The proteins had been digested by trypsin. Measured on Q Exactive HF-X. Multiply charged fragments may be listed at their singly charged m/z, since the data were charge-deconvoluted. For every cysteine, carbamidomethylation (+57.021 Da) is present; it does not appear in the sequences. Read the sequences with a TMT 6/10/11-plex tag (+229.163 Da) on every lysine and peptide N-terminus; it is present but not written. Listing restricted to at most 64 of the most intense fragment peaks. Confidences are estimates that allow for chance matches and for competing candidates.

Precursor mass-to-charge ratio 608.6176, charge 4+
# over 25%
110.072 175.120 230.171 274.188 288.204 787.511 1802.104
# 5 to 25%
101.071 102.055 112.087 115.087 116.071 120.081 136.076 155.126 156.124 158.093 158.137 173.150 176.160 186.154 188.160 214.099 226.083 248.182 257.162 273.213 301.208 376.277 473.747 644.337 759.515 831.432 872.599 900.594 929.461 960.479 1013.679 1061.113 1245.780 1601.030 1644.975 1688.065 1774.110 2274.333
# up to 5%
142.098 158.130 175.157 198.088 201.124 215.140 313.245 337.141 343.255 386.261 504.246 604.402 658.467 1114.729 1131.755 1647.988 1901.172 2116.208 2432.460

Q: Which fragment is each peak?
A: y1 (175.120), y2 (274.188), y7 (831.432), y8 (960.479), b1 (301.208), b2 (658.467), b3 (787.511), b4 (900.594), b5 (1013.679), b6 (1114.729), b8 (1601.030), b9 (1688.065), b10 (1802.104), b11 (1901.172), y1-NH3 (158.093), y2-NH3 (257.162), a1 (273.213), a3 (759.515), a4 (872.599), a10 (1774.110), Imm-Q (101.071), Imm-E (102.055), Imm-R-NH3 (112.087), cleaved tag (230.171)

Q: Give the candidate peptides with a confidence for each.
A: AKEILTKESNVQEVR (very high, 99%)

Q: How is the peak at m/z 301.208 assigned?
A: m/z: 301.208 | Ion: b1 | Description: the first residue (A), charge 1+

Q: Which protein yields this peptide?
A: Serine/threonine-protein phosphatase 2A catalytic subunit alpha isoform (PPP2CA, P67775), residues 35 to 49 (shared; other genes: 1).